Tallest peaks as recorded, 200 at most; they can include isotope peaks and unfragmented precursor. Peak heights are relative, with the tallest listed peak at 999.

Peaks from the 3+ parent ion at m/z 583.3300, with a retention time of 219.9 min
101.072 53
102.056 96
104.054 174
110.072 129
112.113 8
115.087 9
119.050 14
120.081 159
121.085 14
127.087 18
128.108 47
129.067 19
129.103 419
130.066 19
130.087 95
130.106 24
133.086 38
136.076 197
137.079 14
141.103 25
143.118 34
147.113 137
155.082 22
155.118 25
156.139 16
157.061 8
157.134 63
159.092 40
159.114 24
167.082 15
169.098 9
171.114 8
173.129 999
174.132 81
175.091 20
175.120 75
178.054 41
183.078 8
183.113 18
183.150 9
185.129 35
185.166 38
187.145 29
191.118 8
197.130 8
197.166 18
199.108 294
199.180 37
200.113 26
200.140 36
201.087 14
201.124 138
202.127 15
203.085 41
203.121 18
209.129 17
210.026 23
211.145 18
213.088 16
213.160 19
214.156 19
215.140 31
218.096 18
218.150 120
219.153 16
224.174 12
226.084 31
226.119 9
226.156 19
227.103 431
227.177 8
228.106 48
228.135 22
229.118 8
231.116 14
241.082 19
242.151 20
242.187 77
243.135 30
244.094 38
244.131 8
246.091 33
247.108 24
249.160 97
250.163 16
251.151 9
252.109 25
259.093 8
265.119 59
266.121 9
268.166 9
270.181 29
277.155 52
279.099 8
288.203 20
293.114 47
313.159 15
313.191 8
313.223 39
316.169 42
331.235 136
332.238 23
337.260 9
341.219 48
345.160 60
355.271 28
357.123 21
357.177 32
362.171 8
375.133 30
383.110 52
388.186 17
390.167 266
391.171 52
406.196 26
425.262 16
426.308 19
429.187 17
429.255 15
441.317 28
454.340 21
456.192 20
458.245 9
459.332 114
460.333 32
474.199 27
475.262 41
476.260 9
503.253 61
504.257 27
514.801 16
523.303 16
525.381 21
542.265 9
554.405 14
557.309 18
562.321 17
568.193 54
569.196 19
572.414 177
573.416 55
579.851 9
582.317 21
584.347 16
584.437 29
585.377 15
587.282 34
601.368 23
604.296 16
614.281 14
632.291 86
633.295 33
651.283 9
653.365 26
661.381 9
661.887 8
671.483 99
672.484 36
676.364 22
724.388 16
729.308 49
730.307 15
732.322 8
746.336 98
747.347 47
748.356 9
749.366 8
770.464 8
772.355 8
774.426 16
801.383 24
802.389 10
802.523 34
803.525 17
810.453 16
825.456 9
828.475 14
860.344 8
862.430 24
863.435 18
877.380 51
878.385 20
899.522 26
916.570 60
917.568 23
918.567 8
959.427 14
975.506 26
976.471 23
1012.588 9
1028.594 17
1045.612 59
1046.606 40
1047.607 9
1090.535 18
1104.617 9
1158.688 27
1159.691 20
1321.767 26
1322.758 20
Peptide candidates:
* SLPEYLENMVIKLAK 0.99
Modifications: none
Molecular formula: C80H134N18O23S
Monoisotopic mass: 1746.9590 Da
Precursor error: +5.2 ppm
Explained intensity: 52%
Bond coverage: 12 of 14
Precursor neutral mass: 1746.968 Da
Order not fixed by the main ion series: S1-L2, P3-E4
Annotation:
173.13  a2
129.10  y1-18
390.17  internal-PEY
136.08  Imm-Y
572.41  y5
104.05  Imm-M
201.12  b2
147.11  y1
331.24  y3
218.15  y2
459.33  y4
671.48  y6
746.34  internal-PEYLEN
102.06  Imm-E
130.09  y1-17
632.29  internal-PEYLE
174.13  a2+i
503.25  internal-LPEY
345.16  internal-NMV
916.57  y8
1045.61  y9
573.42  y5+i
391.17  internal-PEY+i
313.22  y3-18
672.48  y6+i
200.14  y2-18
802.52  y7
633.30  internal-PEYLE+i
357.18  internal-LEN
460.33  y4+i
375.13  internal-ENM
270.18  a3
441.32  y4-18
355.27  internal-IKL
1158.69  y10
504.26  internal-LPEY+i
474.20  internal-ENMV
1321.77  y11
406.20  internal-EYL
130.11  y1-18+i
332.24  y3+i
917.57  y8+i
454.34  internal-VIKL
357.12  internal-ENM-18
1159.69  y10+i
426.31  internal-IKLA
183.11  b2-18
388.19  internal-EYL-18
803.53  y7+i
219.15  y2+i
774.43  y13^2
523.30  y9^2
202.13  b2+i
137.08  Imm-Y+i
458.25  internal-NMVI
661.38  y11^2
579.85  y10^2
661.89  y11^2+i
918.57  y8+2i

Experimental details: Sample: Homo sapiens. The sample: material: peripheral blood mononuclear cells; treatment: inflammatory stimulation; extract: nuclear proteins; method: Q Exactive LC-MS/MS. Enzymatic digestion was performed using trypsin. The spectra were recorded with HCD fragmentation.